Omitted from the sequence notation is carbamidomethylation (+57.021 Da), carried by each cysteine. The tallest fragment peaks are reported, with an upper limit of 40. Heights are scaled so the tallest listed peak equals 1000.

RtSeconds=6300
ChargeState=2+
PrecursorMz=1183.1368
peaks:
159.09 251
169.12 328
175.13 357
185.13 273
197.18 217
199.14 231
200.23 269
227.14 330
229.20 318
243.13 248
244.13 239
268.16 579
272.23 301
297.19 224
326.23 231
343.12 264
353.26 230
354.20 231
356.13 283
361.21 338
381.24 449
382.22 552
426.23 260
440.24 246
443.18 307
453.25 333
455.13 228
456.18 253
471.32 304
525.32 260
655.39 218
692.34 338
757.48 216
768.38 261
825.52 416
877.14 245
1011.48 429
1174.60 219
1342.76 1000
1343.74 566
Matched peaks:
175.13,y1+
768.38,y8+
825.52,y9+
1011.48,y10+
1342.76,y13+
229.20,b2+
343.12,b4+
471.32,b6+
268.16,b3-H2O+
382.22,b5-H2O+
453.25,b6-H2O+
443.18,a6+
159.09,Imm-W
1343.74,y13+ 13C
Candidates, best first:
1) EVGGGAPVAIATPAYWGPAALGALR [90%]
Modifications: none
Error: +0.0 ppm
Explained intensity: 46%
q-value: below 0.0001
Source protein: Molecular chaperone (MSMEG_0692, A0QQB2)
Position in protein: 87-111
Measured neutral mass: 2364.259 Da
Order taken from the database: E1-V2, G5-A6, P7-T12, P13-Y15, P18-L24

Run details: Organism of origin: Mycolicibacterium smegmatis. Sample details: material: whole cells; medium: Middlebrook 7H9; time: mid-exponential phase (OD600 0.8); genotype: nagA deletion mutant. The proteins had been digested by trypsin. The mass spectrometer was Orbitrap Fusion. Low-resolution MS/MS; allow 0.5 m/z on fragment masses.